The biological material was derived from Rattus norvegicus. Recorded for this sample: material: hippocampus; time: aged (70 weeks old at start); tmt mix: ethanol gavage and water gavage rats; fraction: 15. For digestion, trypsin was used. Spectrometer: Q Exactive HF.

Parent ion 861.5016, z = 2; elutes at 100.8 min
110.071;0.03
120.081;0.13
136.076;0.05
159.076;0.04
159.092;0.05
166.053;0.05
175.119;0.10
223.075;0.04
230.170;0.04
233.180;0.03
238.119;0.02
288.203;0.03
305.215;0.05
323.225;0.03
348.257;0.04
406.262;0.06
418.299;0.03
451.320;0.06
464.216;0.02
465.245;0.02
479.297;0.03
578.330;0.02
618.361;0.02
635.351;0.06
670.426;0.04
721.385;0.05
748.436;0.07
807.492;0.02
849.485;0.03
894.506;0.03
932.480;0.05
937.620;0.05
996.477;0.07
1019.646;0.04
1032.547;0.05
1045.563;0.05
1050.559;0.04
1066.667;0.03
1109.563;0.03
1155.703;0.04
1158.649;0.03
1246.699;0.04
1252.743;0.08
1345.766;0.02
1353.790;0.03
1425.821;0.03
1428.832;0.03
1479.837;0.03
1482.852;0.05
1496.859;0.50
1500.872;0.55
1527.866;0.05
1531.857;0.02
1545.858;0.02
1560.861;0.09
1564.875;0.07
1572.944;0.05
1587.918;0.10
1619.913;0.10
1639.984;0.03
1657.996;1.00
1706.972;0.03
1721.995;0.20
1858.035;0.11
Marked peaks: 175.119 y1; 288.203 y2; 406.262 b1; 721.385 b3; 996.477 b5; 1109.563 b6; 937.620 y8-64; 1066.667 y9-64; 1252.743 y10-64; 932.480 b5-64; 1045.563 b6-64; 1158.649 b7-64; 1721.995 p; 159.092 immonium W; 305.215 whole tag
Proposed peptide: [+304.2071]-TWEQM[+15.9949]LLVLLR [90%]
Calculated mass: 1720.9871 Da
Error: +0.9 ppm
Intensity explained: 18%
Bond coverage: 6 of 10
Observed mass: 1720.989 Da
Stretches of unproven order: W2-E3, Q4-M5, L7-L9